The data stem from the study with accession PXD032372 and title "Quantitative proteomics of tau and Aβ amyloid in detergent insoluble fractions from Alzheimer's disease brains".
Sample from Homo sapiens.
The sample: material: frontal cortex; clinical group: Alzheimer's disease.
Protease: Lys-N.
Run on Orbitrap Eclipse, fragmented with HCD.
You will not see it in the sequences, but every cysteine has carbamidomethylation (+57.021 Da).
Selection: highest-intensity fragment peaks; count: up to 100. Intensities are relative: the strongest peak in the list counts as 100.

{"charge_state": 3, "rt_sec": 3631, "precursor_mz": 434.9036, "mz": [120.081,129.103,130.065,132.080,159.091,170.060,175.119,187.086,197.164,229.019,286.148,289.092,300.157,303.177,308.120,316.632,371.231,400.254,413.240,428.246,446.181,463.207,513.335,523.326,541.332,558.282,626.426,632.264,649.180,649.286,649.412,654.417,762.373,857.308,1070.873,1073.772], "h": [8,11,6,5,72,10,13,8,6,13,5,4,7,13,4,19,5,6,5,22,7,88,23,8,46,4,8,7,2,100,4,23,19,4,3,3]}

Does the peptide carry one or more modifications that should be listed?
No.

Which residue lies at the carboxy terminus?
Arginine (R)

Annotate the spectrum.
159.091 -> W immonium; 175.119 -> y1; 286.148 -> y2-NH3; 300.157 -> int(EGL); 303.177 -> y2; 316.632 -> y4-NH3++; 400.254 -> a4; 413.240 -> int(EGLL); 428.246 -> b4; 446.181 -> y3-NH3; 463.207 -> y3; 513.335 -> a5; 523.326 -> b5-H2O; 541.332 -> b5; 626.426 -> a6; 632.264 -> y4-NH3; 649.286 -> y4; 654.417 -> b6; 762.373 -> y5

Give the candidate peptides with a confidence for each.
KEGLLLWCQR
Confidence: 0.99
Runners-up: nothing close

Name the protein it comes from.
Alpha-actinin-1 (ACTN1, P12814), residues 147 to 156 (other genes whose proteins hold it: 3).

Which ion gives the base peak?
m/z 649.286 is y4: the last 4 residues (WCQR), charge 1+.

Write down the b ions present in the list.
b4, b5 and b6.

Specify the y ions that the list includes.
y1, y2, y3, y4 and y5.